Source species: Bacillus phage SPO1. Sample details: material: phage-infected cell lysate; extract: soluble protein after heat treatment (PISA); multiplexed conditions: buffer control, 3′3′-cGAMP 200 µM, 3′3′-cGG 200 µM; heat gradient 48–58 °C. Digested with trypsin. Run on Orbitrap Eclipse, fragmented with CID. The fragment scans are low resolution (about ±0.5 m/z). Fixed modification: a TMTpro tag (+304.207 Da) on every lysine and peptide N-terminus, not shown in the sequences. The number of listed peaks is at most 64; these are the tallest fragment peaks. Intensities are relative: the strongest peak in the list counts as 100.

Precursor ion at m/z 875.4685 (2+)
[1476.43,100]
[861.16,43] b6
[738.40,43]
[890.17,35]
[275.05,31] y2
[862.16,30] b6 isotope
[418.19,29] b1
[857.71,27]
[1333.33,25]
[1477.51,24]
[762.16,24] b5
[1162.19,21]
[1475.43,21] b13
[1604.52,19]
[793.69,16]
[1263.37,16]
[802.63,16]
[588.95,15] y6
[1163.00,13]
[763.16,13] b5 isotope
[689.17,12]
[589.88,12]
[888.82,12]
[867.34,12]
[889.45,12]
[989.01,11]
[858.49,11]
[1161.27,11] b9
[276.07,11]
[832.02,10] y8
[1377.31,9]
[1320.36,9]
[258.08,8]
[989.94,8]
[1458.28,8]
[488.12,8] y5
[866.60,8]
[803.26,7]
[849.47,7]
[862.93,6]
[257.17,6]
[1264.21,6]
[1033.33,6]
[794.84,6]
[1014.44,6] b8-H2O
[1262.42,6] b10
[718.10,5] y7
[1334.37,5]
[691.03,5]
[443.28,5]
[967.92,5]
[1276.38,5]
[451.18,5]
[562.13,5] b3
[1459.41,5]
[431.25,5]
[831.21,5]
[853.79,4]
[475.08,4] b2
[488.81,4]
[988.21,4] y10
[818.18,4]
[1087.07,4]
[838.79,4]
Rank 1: IGSSLVGNETGGVQQ
Match confidence: 99%
Modified residues: only the fixed ones; Chemical formula: C67[13C]7H125N19[15N]2O27; Precursor error: -0.3 ppm; Bonds covered: 10 of 14; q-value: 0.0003; Precursor neutral mass: 1748.922 Da; Order not fixed by the main ion series: S4-L5, G11-V13